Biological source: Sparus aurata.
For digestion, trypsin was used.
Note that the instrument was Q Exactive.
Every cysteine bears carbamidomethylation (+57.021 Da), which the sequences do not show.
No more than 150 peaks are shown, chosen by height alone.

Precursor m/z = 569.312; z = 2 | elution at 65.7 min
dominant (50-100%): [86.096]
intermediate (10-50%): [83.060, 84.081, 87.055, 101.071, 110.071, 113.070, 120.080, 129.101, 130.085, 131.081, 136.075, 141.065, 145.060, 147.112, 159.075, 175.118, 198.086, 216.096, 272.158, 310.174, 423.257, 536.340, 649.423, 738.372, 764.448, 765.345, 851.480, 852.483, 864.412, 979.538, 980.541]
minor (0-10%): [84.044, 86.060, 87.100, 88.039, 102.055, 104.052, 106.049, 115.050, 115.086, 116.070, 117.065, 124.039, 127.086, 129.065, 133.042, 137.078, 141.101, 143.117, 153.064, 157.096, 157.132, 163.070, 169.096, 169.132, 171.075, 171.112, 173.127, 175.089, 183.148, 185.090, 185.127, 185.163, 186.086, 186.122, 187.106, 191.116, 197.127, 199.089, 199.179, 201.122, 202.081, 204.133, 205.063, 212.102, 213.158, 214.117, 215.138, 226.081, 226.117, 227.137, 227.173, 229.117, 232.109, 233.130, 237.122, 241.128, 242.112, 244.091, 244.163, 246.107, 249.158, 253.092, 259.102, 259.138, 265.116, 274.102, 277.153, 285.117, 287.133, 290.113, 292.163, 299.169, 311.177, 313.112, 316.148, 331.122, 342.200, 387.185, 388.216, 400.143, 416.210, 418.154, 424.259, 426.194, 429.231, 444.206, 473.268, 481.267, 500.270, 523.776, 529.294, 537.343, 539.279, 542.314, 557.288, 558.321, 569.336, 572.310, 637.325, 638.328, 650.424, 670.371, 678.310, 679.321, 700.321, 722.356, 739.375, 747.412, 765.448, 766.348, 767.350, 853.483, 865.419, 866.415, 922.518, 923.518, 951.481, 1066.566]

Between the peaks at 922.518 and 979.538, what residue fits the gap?
The gap equals 57.020 and corresponds to glycine (G), which has a residue mass of 57.021.

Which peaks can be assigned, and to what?
147.112 [y1], 310.174 [y2], 423.257 [y3], 536.340 [y4], 649.423 [y5], 764.448 [y6], 851.480 [y7], 922.518 [y8], 979.538 [y9], 1066.566 [y10], 159.075 [b2], 216.096 [b3], 287.133 [b4], 129.101 [y1-H2O], 130.085 [y1-NH3], 292.163 [y2-H2O], 481.267 [y9-H2O^2], 141.065 [b2-H2O], 198.086 [b3-H2O], 131.081 [a2], 259.138 [a4], 101.071 [int GA-CO], 117.065 [int SG-CO], 129.065 [int GA], 145.060 [int SG], 199.179 [int II-CO], 201.122 [int DI-CO], 227.173 [int II], 229.117 [int DI], 249.158 [int LY-CO], 274.102 [int ASD], 277.153 [int LY], 316.148 [int SDI], 331.122 [int GASD], 342.200 [int DII], 387.185 [int ASDI], 429.231 [int SDII], 84.081 [immonium K-NH3], 86.096 [immonium L/I], 88.039 [immonium D], 136.075 [immonium Y], 87.100 [immonium L/I isotope], 137.078 [immonium Y isotope], 199.089 [b3-H2O isotope], 311.177 [y2 isotope], 424.259 [y3 isotope], 537.343 [y4 isotope], 650.424 [y5 isotope], 765.448 [y6 isotope], 852.483 [y7 isotope], 853.483 [y7 2nd isotope], 923.518 [y8 isotope], 980.541 [y9 isotope]

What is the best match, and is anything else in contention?
ASGASDIILYK - almost certain, 99%